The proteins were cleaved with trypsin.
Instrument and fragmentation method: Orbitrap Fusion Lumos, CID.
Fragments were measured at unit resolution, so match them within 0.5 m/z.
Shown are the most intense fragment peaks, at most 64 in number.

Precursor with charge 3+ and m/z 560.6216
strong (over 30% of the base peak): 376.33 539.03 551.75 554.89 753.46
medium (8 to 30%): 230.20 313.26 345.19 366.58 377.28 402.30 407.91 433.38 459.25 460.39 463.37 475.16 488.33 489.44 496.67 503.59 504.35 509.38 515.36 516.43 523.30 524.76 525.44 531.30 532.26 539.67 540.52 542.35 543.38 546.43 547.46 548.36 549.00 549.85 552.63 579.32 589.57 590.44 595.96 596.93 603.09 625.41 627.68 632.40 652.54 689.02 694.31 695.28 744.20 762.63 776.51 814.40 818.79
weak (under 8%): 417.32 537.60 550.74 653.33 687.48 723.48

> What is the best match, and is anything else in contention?
(+229.16)-FYNC(+57.02)LQHALER
Match confidence: high, 99%

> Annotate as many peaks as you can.
y6 or b10^2 (753.46); precursor-H2O^3 (554.89); y5 (625.41); y4 (488.33); y10^2 (652.54); b4 (814.40); b8^2 (632.40); y5^2 (313.26); b9^2 (689.02); y3 (417.32)

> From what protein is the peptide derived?
tRNA wybutosine-synthesizing protein 3 homolog (TYW3, Q6IPR3), residues 188 to 198.

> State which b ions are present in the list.
b4, b8 and b9.

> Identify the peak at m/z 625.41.
m/z 625.41 = y5; the last 5 residues (HALER), charge 1+.

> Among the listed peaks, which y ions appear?
y3, y4, y5 and y10.